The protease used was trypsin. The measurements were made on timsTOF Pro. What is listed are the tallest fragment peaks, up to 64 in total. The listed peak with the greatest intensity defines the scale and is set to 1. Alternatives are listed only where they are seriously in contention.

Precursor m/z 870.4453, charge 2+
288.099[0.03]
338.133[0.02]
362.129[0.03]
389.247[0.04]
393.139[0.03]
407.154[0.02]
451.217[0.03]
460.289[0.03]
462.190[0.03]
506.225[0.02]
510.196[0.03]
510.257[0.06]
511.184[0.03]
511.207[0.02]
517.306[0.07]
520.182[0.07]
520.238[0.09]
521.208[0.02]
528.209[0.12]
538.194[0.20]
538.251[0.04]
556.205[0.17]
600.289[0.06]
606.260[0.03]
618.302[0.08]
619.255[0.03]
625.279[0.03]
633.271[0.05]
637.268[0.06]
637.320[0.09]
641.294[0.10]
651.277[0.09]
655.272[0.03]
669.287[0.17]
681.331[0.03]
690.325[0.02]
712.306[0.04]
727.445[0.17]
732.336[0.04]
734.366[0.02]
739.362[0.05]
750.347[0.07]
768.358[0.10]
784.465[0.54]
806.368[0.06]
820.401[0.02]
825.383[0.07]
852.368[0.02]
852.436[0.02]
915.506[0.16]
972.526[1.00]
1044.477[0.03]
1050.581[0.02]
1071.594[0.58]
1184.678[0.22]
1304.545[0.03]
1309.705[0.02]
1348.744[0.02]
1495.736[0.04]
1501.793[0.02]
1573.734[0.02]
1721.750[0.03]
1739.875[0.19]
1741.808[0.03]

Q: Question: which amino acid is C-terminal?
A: That is arginine (R).

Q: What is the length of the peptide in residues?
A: 17 residues in total.

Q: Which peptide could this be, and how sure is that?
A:
  MSSSYIVGMGPIGAITR	0.99

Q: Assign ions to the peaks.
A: [(389.247, "y3"), (460.289, "y4"), (517.306, "y5"), (727.445, "y7"), (784.465, "y8"), (915.506, "y9"), (972.526, "y10"), (1071.594, "y11"), (1184.678, "y12"), (393.139, "b4"), (556.205, "b5"), (669.287, "b6"), (768.358, "b7"), (825.383, "b8"), (288.099, "b3-H2O"), (538.194, "b5-H2O"), (651.277, "b6-H2O"), (750.347, "b7-H2O"), (528.209, "a5"), (641.294, "a6"), (1739.875, "precursor"), (338.133, "SSY internal"), (451.217, "SSYI internal")]

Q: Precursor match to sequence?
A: The m/z calculates to 870.4446, so the error is +0.8 ppm.